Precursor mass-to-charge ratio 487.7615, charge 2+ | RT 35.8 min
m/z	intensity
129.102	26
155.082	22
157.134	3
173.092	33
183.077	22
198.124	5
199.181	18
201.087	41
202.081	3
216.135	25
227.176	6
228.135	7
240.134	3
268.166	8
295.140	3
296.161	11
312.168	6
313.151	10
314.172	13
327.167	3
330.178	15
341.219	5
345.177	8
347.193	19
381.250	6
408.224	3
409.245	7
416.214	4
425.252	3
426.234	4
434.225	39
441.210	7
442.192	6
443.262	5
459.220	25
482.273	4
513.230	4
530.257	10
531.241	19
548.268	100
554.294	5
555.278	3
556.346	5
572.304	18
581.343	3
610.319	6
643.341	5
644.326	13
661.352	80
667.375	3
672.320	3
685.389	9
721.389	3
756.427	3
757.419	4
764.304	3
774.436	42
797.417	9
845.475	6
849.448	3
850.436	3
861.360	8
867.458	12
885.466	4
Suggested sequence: EALLNSKEA (0.99)
Mods: none
Molecular formula: C41H71N11O16
Monoisotopic mass: 973.5080 Da
Mass error: +0.4 ppm
Matched intensity: 77%
Bonds covered: 8 of 8
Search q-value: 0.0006
From protein: Prelamin-A/C (LMNA, P02545)
Location: 138-146
Protein's organism: Homo sapiens
Observed mass: 973.508 Da
Residues the ladder does not order: none
What each peak is: 548.268 = y5 | 661.352 = y6 | 774.436 = y7 | 201.087 = b2 | 434.225 = y4 | 173.092 = a2 | 216.135 = internal-SK | 459.220 = internal-NSKE | 183.077 = b2-H2O | 347.193 = y3 | 531.241 = y5-NH3 | 199.181 = internal-LL-CO | 330.178 = internal-NSK | 314.172 = b3 | 644.326 = y6-NH3 | 867.458 = b8-H2O | 296.161 = b3-H2O | 530.257 = y5-H2O | 345.177 = internal-SKE | 228.135 = internal-LN | 409.245 = b4-H2O | 610.319 = b6-H2O | 227.176 = internal-LL | 312.168 = internal-NSK-H2O | 845.475 = y8 | 643.341 = y6-H2O | 198.124 = internal-SK-H2O | 443.262 = internal-LNSK | 341.219 = internal-LLN | 416.214 = y4-H2O | 885.466 = b8 | 756.427 = b7 | 327.167 = internal-SKE-H2O | 202.081 = internal-NS

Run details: Species of origin: Homo sapiens. Sample details: material: primary tumor tissue (colon); clinical group: colorectal adenocarcinoma; extract: HLA class I peptides (W6/32 immunoprecipitation). The peptides under study were measured in the absence of a protease digestion step. MS/MS acquired on Orbitrap Ascend.